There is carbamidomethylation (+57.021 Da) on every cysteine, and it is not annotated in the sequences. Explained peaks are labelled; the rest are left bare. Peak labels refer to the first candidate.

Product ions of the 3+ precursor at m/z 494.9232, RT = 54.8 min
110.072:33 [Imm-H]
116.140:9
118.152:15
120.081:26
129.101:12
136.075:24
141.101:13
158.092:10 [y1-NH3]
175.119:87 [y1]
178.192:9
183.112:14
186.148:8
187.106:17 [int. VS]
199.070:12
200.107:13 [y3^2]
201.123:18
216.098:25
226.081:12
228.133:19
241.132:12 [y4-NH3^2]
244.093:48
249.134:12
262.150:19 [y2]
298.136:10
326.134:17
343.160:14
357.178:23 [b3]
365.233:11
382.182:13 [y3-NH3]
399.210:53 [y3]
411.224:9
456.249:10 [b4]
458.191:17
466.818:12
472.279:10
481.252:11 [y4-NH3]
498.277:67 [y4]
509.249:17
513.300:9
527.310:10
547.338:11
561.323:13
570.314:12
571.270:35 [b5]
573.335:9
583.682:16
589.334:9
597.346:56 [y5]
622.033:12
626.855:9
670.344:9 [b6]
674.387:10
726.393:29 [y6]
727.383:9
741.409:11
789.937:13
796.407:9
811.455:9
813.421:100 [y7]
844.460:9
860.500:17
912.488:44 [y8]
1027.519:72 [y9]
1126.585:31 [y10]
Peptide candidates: {"VNE[Methyl]VDVSEVVHSR": 0.35}
Precursor neutral mass: 1481.748 Da

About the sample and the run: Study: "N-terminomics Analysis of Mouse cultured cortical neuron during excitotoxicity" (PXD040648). organism=Mus musculus. Sample details: strain: C57BL/6; material: primary cortical neurons (embryonic, 7 days in vitro); medium: neurobasal medium with B27; extract: N-terminal peptide enrichment (TAILS); fraction: fraction 2. Proteins were subjected to digestion with trypsin. The spectra come from LTQ Orbitrap, and fragmentation was by HCD.